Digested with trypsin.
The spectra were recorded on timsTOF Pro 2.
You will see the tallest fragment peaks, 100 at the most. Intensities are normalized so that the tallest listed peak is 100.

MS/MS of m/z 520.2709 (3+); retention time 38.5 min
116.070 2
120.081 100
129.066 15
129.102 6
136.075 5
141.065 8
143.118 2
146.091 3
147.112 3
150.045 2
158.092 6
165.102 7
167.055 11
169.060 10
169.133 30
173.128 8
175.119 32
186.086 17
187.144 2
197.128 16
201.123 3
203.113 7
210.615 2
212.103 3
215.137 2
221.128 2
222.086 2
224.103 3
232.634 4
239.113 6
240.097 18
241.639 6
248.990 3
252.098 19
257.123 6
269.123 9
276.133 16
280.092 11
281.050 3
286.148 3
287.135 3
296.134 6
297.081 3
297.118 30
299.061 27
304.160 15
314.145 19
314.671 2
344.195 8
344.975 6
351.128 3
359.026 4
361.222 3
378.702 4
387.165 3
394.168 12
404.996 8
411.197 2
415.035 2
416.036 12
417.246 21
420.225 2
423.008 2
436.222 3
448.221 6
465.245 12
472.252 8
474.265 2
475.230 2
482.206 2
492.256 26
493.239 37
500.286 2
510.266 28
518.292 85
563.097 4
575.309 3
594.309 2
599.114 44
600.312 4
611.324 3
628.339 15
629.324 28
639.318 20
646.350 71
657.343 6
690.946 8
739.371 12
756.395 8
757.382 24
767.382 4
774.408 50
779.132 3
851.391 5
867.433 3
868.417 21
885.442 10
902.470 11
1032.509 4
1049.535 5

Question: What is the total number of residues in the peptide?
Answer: 12 amino acid residues.

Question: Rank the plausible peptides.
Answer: [+57.0215]-QQPVFQQQTLER - fairly high

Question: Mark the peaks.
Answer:
175.119 y1
304.160 y2
417.246 y3
518.292 y4
646.350 y5
774.408 y6
902.470 y7
1049.535 y8
186.086 b1
314.145 b2
411.197 b3
510.266 b4
287.135 y2-NH3
500.286 y4-H2O
628.339 y5-H2O
629.324 y5-NH3
314.671 y5-H2O++
756.395 y6-H2O
757.382 y6-NH3
378.702 y6-H2O++
885.442 y7-NH3
1032.509 y8-NH3
296.134 b2-H2O
297.118 b2-NH3
394.168 b3-NH3
492.256 b4-H2O
493.239 b4-NH3
639.318 b5-H2O
767.382 b6-H2O
158.092 a1
286.148 a2
169.133 int PV-CO
187.144 int TL-CO
197.128 int PV
215.137 int TL
257.123 int QQ
276.133 int FQ
344.195 int PVF
472.252 int QPVF
600.312 int PVFQQ
120.081 imm F

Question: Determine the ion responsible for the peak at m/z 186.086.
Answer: m/z 186.086 is labelled b1, which refers to the first residue (Q), charge 1+.